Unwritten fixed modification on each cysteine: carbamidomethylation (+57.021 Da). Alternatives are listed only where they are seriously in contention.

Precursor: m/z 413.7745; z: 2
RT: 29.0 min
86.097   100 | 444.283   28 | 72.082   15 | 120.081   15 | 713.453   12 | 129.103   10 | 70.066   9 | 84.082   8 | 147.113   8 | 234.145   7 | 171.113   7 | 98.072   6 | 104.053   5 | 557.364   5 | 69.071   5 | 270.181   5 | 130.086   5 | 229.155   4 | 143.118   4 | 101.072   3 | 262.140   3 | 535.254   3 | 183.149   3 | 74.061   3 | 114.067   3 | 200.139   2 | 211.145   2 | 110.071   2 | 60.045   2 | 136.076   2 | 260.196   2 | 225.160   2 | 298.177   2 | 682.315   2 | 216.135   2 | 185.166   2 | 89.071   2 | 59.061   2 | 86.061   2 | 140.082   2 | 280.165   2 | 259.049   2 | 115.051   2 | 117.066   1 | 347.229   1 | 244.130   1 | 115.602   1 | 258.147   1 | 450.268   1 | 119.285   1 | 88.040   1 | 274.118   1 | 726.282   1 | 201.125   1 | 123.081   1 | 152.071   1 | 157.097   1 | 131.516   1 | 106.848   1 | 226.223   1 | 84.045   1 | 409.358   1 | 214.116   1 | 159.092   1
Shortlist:
- IGVLPLSK, probability 0.99
Modified residues: none | Mass error: +2.5 ppm | Share of listed intensity explained: 71% | Bond coverage: 7 of 7 | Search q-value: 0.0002 | From protein: Glycine--tRNA ligase (glyS, B0MGI0) | Residues: 373-380 | Organism: Anaerostipes caccae | Stretches of unproven order: none
Assigned peaks:
immonium S 60.05
immonium P 70.07
immonium V 72.08
immonium K-NH3 84.08
immonium L/I 86.10
y1-H2O 129.10
y1-NH3 130.09
a2 143.12
y1 147.11
internal-GV 157.10
b2 171.11
internal-LP-CO 183.15
internal-LS 201.13
internal-LP 211.15
y2-H2O 216.14
y2 234.15
b3 270.18
internal-PLS-H2O 280.17
internal-PLS 298.18
y3 347.23
y4 444.28
y5 557.36
y7 713.45

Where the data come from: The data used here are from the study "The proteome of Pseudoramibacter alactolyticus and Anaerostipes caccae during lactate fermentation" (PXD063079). Organisms in this study: Anaerostipes caccae and Pseudoramibacter alactolyticus. Sample conditions: material: cells; time: mid-exponential phase. Digest: trypsin. Acquired on Q Exactive with HCD.